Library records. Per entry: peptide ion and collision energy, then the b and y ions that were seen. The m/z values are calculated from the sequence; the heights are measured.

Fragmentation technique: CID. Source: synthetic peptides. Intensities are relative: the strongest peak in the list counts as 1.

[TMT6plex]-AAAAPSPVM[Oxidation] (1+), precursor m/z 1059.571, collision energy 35
> 301.207;0.030 (b1)
> 362.174;0.110 (y3)
> 372.244;0.190 (b2)
> 443.282;0.410 (b3)
> 449.206;0.020 (y4)
> 514.319;1.000 (b4)
> 546.259;0.310 (y5)
> 611.371;0.050 (b5)
> 617.296;0.140 (y6)
> 688.333;0.040 (y7)
> 698.403;0.560 (b6)
> 759.371;0.060 (y8)
> 894.525;0.900 (b8)

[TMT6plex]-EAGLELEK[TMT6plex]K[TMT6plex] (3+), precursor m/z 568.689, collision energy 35
> 188.642;0.040 (y1^2+)
> 359.213;0.340 (b1)
> 367.270;0.750 (y2^2+)
> 376.276;0.270 (y1)
> 430.250;0.170 (b2)
> 431.792;0.180 (y3^2+)
> 487.271;0.140 (b3)
> 488.334;1.000 (y4^2+)
> 552.855;0.140 (y5^2+)
> 600.355;0.180 (b4)
> 664.895;0.030 (b8^2+)
> 673.426;0.610 (y8^2+)
> 729.398;0.670 (b5)
> 733.534;0.090 (y2)
> 842.482;0.090 (b6)
> 862.576;0.060 (y3)
> 971.525;0.230 (b7)
> 975.660;0.040 (y4)
> 1104.703;0.020 (y5)

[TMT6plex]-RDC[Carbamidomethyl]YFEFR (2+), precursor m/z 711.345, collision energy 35
> 322.187;0.760 (y2)
> 386.271;0.100 (b1)
> 451.230;0.010 (y3)
> 486.234;0.020 (b5^2+)
> 501.298;0.270 (b2)
> 518.713;0.010 (y7^2+)
> 550.755;0.100 (b6^2+)
> 598.298;0.040 (y4)
> 624.289;0.190 (b7^2+)
> 661.329;0.100 (b3)
> 761.362;0.040 (y5)
> 824.392;0.030 (b4)
> 921.392;0.380 (y6)
> 971.461;0.070 (b5)
> 1036.419;0.290 (y7)
> 1100.503;1.000 (b6)
> 1247.572;0.150 (b7)

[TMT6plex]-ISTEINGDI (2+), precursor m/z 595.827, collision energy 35
> 247.129;0.081 (y2)
> 304.150;0.095 (y3)
> 343.254;0.068 (b1)
> 418.193;0.270 (y4)
> 430.286;0.054 (b2)
> 531.334;0.311 (b3)
> 660.377;0.675 (b4)
> 761.368;0.041 (y7)
> 773.461;1.000 (b5)
> 848.400;0.041 (y8)
> 887.504;0.257 (b6)
> 944.525;0.176 (b7)
> 1059.552;0.365 (b8)

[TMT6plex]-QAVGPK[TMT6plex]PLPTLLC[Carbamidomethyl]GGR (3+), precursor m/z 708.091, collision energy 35
> 289.162;0.026 (y3)
> 358.229;0.234 (b1)
> 429.266;0.273 (b2)
> 449.193;0.039 (y4)
> 520.337;1.000 (b6^2+)
> 528.334;0.338 (b3)
> 542.303;0.026 (y10^2+)
> 562.277;0.065 (y5)
> 568.863;0.065 (b7^2+)
> 585.356;0.182 (b4)
> 625.405;0.844 (b8^2+)
> 673.932;0.013 (b9^2+)
> 675.361;0.091 (y6)
> 682.409;0.091 (b5)
> 720.932;0.052 (y11^2+)
> 724.456;0.143 (b10^2+)
> 769.458;0.312 (y12^2+)
> 776.408;0.039 (y7)
> 780.997;0.260 (b11^2+)
> 797.969;0.753 (y13^2+)
> 837.540;0.208 (b12^2+)
> 847.503;0.286 (y14^2+)
> 873.461;0.727 (y8)
> 883.021;0.559 (y15^2+)
> 917.555;0.065 (b13^2+)
> 946.066;0.052 (b14^2+)
> 974.576;0.208 (b15^2+)
> 986.545;0.065 (y9)
> 1039.666;0.039 (b6)
> 1083.598;0.624 (y10)
> 1249.803;0.026 (b8)
> 1440.856;0.026 (y11)

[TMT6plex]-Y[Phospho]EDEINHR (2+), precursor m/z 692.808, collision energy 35
> 312.178;0.080 (y2)
> 392.191;0.030 (y6^2+)
> 426.221;0.150 (y3)
> 456.712;0.020 (y7^2+)
> 473.200;0.120 (b1)
> 539.305;0.230 (y4)
> 602.242;0.150 (b2)
> 605.753;0.140 (b7^2+)
> 668.347;0.920 (y5)
> 717.269;1.000 (b3)
> 783.374;0.070 (y6)
> 846.312;0.240 (b4)
> 912.417;0.140 (y7)
> 959.396;0.160 (b5)
> 1073.439;0.170 (b6)
> 1210.498;0.260 (b7)

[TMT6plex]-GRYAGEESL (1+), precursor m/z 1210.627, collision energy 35
> 443.293;0.100 (b2)
> 606.356;0.060 (b3)
> 677.393;0.030 (b4)
> 734.415;0.160 (b5)
> 863.457;1.000 (b6)
> 924.442;0.070 (y8)
> 992.500;0.970 (b7)
> 1079.532;0.260 (b8)

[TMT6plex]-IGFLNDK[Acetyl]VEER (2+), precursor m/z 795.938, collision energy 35
> 304.162;0.170 (y2)
> 343.254;0.110 (b1)
> 400.276;0.090 (b2)
> 433.204;0.040 (y3)
> 530.305;0.010 (b7^2+)
> 532.273;0.040 (y4)
> 547.344;0.160 (b3)
> 579.840;0.010 (b8^2+)
> 624.815;0.010 (y10^2+)
> 644.361;0.020 (b9^2+)
> 660.428;0.130 (b4)
> 702.378;1.000 (y5)
> 708.882;0.010 (b10^2+)
> 774.471;0.130 (b5)
> 817.405;0.090 (y6)
> 889.498;0.700 (b6)
> 931.448;0.170 (y7)
> 1044.532;0.180 (y8)
> 1059.604;0.170 (b7)
> 1158.672;0.170 (b8)
> 1191.600;0.100 (y9)
> 1248.622;0.590 (y10)
> 1287.715;0.250 (b9)
> 1416.757;0.150 (b10)

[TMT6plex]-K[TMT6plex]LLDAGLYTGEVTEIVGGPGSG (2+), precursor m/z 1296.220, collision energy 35
> 374.167;0.010 (y5)
> 431.188;0.030 (y6)
> 530.257;0.080 (y7)
> 587.428;0.110 (b1)
> 643.341;0.030 (y8)
> 700.512;0.070 (b2)
> 772.384;0.020 (y9)
> 810.474;0.430 (b11^2+)
> 813.596;0.110 (b3)
> 860.008;0.440 (b12^2+)
> 873.431;0.030 (y10)
> 910.532;0.380 (b13^2+)
> 928.623;0.810 (b4)
> 972.500;0.010 (y11)
> 975.053;1.000 (b14^2+)
> 999.660;0.130 (b5)
> 1031.595;0.760 (b15^2+)
> 1056.682;0.100 (b6)
> 1081.130;0.480 (b16^2+)
> 1101.542;0.040 (y12)
> 1109.640;0.230 (b17^2+)
> 1138.151;0.260 (b18^2+)
> 1158.564;0.020 (y13)
> 1169.766;0.280 (b7)
> 1186.677;0.030 (b19^2+)
> 1215.188;0.040 (b20^2+)
> 1258.704;0.060 (b21^2+)
> 1259.611;0.100 (y14)
> 1332.829;0.270 (b8)
> 1422.675;0.020 (y15)
> 1433.877;0.120 (b9)
> 1490.898;0.050 (b10)
> 1592.780;0.020 (y17)
> 1619.941;0.200 (b11)
> 1663.817;0.050 (y18)
> 1719.009;0.230 (b12)
> 1820.057;0.070 (b13)
> 1949.100;0.150 (b14)

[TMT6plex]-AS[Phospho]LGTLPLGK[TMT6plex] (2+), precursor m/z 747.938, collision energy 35
> 301.207;0.070 (b1)
> 376.276;0.040 (y1)
> 433.297;0.100 (y2)
> 468.206;0.060 (b2)
> 546.381;0.010 (y3)
> 581.290;0.030 (b3)
> 597.838;0.010 (y9^2+)
> 638.311;0.070 (b4)
> 643.434;0.750 (y4)
> 739.359;1.000 (b5)
> 756.518;0.160 (y5)
> 852.443;0.060 (b6)
> 857.566;0.080 (y6)
> 914.587;0.290 (y7)
> 1027.671;0.230 (y8)
> 1062.580;0.040 (b8)
> 1119.601;0.020 (b9)
> 1194.670;0.010 (y9)

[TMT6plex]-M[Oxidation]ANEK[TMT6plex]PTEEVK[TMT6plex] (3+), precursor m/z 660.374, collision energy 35
> 376.276;0.170 (y1)
> 377.206;0.057 (b1)
> 417.742;0.011 (y5^2+)
> 448.243;0.034 (b2)
> 466.269;0.045 (y6^2+)
> 475.344;0.170 (y2)
> 524.797;0.409 (b5^2+)
> 573.323;0.057 (b6^2+)
> 604.387;0.170 (y3)
> 644.897;1.000 (y7^2+)
> 688.368;0.148 (b8^2+)
> 691.328;0.114 (b4)
> 709.419;0.091 (y8^2+)
> 733.429;0.057 (y4)
> 752.890;0.239 (b9^2+)
> 766.440;0.091 (y9^2+)
> 801.959;0.193 (y10^2+)
> 802.424;0.114 (b10^2+)
> 834.477;0.023 (y5)
> 931.530;0.261 (y6)
> 1145.639;0.057 (b6)

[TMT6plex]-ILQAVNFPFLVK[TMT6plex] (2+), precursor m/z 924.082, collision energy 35
> 343.254;0.210 (b1)
> 376.276;0.320 (y1)
> 456.338;0.230 (b2)
> 475.344;0.160 (y2)
> 584.397;0.450 (b3)
> 588.428;0.110 (y3)
> 655.434;0.490 (b4)
> 735.497;0.050 (y4)
> 754.502;0.480 (b5)
> 832.549;1.000 (y5)
> 868.545;0.430 (b6)
> 979.618;0.240 (y6)
> 1015.614;0.700 (b7)
> 1093.661;0.520 (y7)
> 1112.667;0.020 (b8)
> 1192.729;0.310 (y8)
> 1259.735;0.090 (b9)
> 1263.766;0.300 (y9)
> 1372.819;0.130 (b10)
> 1391.825;0.210 (y10)
> 1471.887;0.270 (b11)
> 1504.909;0.300 (y11)

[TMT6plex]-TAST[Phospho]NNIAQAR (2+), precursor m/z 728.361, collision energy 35
> 331.218;0.020 (b1)
> 374.215;0.020 (y3)
> 402.255;0.050 (b2)
> 445.252;0.070 (y4)
> 489.287;0.030 (b3)
> 527.737;0.010 (y9^2+)
> 558.336;0.040 (y5)
> 670.301;1.000 (b4)
> 672.379;0.040 (y6)
> 786.422;0.220 (y7)
> 898.387;0.030 (b6)
> 1011.471;0.040 (b7)
> 1054.468;0.020 (y9)
> 1082.508;0.020 (b8)
> 1125.505;0.020 (y10)
> 1210.567;0.010 (b9)
> 1281.604;0.020 (b10)

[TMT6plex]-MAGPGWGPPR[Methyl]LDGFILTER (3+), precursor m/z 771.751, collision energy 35
> 361.211;0.120 (b1)
> 405.209;0.020 (y3)
> 432.248;0.080 (b2)
> 489.269;0.100 (b3)
> 518.293;0.030 (y4)
> 532.293;0.010 (y9^2+)
> 586.322;0.020 (b4)
> 617.351;0.020 (y10^2+)
> 625.837;0.050 (b10^2+)
> 631.377;0.050 (y5)
> 643.344;0.120 (b5)
> 665.878;0.040 (y11^2+)
> 682.379;0.050 (b11^2+)
> 714.404;0.100 (y12^2+)
> 739.892;1.000 (b12^2+)
> 742.915;0.100 (y13^2+)
> 778.446;0.020 (y6)
> 829.423;0.120 (b6)
> 835.467;0.510 (y7)
> 841.937;0.120 (b14^2+)
> 864.465;0.010 (y15^2+)
> 886.444;0.250 (b7)
> 898.479;0.300 (b15^2+)
> 912.991;0.140 (y16^2+)
> 941.502;0.220 (y17^2+)
> 950.494;0.100 (y8)
> 955.021;0.240 (b16^2+)
> 977.021;0.380 (y18^2+)
> 983.497;0.050 (b8)
> 1005.545;0.120 (b17^2+)
> 1063.578;0.100 (y9)
> 1070.067;0.240 (b18^2+)
> 1080.550;0.170 (b9)
> 1250.667;0.010 (b10)